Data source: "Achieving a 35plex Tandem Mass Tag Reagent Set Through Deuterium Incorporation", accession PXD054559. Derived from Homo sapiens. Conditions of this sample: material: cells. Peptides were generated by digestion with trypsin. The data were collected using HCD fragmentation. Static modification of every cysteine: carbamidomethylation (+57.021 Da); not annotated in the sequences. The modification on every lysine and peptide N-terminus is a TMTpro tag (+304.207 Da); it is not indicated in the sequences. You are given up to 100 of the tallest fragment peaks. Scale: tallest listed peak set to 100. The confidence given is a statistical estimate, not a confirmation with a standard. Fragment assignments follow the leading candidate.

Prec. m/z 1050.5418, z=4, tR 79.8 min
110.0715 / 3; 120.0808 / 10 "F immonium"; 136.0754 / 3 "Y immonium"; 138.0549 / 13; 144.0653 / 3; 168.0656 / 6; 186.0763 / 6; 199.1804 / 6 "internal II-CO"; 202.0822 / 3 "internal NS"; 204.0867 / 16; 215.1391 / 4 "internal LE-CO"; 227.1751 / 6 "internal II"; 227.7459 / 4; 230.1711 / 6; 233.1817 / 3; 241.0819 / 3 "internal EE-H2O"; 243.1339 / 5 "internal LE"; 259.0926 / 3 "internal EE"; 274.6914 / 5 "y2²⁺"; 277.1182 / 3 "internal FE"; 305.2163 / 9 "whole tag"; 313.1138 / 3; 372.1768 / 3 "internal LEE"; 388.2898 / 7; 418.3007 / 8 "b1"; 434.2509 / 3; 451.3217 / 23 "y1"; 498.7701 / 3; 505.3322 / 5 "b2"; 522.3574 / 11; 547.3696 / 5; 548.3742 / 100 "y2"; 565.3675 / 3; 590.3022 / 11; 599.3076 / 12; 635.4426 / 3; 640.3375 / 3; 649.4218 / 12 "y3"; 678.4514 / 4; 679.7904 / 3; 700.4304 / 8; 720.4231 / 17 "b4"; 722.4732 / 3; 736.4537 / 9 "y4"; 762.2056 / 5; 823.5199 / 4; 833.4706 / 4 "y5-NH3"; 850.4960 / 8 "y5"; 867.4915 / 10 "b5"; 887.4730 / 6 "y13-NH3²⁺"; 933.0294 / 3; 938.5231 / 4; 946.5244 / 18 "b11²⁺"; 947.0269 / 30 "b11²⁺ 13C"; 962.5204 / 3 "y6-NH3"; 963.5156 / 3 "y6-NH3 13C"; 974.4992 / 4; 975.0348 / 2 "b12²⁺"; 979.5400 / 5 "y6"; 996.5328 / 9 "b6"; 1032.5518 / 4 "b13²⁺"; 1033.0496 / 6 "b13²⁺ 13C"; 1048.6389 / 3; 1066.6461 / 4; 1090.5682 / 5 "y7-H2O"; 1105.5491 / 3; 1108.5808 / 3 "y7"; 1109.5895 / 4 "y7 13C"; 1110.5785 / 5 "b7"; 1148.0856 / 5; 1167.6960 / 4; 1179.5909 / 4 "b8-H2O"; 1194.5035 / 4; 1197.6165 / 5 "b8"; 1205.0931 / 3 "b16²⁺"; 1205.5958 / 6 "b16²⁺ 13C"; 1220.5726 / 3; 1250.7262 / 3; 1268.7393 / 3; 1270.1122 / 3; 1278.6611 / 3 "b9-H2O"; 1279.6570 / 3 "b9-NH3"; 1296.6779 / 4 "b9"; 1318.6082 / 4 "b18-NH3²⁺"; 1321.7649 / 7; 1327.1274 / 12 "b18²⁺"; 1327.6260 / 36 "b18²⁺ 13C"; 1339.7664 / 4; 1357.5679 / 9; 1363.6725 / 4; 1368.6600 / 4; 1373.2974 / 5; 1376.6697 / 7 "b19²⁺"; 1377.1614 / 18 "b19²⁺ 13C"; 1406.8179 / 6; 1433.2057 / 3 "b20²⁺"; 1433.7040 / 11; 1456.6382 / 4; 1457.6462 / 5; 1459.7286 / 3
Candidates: {"LSSQFENSVYKGDDDDEDVIILEENSTPK": 0.99}
Modified residues: only the fixed ones
Elemental formula: C164[13C]21H291N37[15N]6O66
Monoisotopic mass: 4198.1263 Da
Share of listed intensity explained: 65%
Bond coverage: 22 of 28
Protein: MORC family CW-type zinc finger protein 3 (MORC3, Q14149)
Position in protein: 559-587
Stretches of unproven order: S3-Q4, Y10-K11, E17-D18